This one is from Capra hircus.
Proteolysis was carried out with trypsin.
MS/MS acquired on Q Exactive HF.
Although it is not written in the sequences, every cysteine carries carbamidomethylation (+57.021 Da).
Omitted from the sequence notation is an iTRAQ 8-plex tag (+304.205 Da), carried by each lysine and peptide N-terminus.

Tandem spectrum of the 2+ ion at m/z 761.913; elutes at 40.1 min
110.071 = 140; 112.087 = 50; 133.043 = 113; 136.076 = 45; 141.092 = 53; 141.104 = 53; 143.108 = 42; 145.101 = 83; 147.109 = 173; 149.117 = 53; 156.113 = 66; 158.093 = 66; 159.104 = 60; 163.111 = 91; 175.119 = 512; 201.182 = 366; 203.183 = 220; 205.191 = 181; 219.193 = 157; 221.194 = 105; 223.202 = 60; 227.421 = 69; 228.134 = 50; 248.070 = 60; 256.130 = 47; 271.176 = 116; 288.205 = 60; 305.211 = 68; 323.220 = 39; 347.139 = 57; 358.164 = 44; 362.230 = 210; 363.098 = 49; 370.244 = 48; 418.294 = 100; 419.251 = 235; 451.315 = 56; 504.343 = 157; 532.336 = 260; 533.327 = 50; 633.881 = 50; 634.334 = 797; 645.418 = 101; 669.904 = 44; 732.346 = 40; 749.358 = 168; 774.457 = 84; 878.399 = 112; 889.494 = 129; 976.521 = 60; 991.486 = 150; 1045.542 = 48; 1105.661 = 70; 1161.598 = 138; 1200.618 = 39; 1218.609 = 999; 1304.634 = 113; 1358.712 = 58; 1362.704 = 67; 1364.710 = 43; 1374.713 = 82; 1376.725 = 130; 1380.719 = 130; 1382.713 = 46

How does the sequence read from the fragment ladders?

In neutral form, the 2+ precursor at m/z 761.913 has a mass of 1521.811 Da.

Beginning at water plus a proton (19.018), read the y ions from the C-terminus:
y1 175.119: +156.101 = R
y2 288.205: +113.086 = L/I
y? 634.334: +346.129 = tentatively C(+57.02) + W, order unknown
y? 749.358: +115.024 = D
y? 878.399: +129.041 = E
y? 991.486: +113.087 = L/I
y? 1161.598: +170.112 = tentatively A + V, or G + L/I, order unknown
Difference between MH+ and the last y ion: 361.22 = G with the terminal +304.21

b series, read from the N-terminus, starting from a proton (1.007):
b1 362.230: +361.223 = G with the terminal +304.21
b2 419.251: +57.021 = G
b3 532.336: +113.085 = L/I
b4 645.418: +113.082 = L/I
b5 774.457: +129.039 = E
b6 889.494: +115.037 = D
b7 976.521: +87.027 = S

Joining the ladders at b 976.521 and y 288.205: 259.10 = tentatively C(+57.02) + V, or M + Q, order unknown

Combined: GGLLEDS<259.10>LR. These steps give only the mass of each gap. L = Leu or Ile.

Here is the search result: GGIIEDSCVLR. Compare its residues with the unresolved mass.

259.10 Da is C[Carbamidomethyl]V, whose residues add up to 259.099.
The peptide's calculated mass is 1521.813 Da.

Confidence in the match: 0.99
Fragment ions:
  634.334 y5
  175.119 y1
  532.336 b3
  419.251 b2
  362.230 b1
  749.358 y6
  504.343 a3
  991.486 y8
  1161.598 y10
  889.494 b6
  271.176 y2-NH3
  133.043 imm C(cam)
  878.399 y7
  645.418 b4
  774.457 b5
  305.211 intact tag
  158.093 y1-NH3
  248.070 int. SC
  976.521 b7
  288.205 y2
  347.139 int. SCV
  112.087 imm R-NH3
  363.098 int. DSC
  370.244 y3-NH3
  732.346 y6-NH3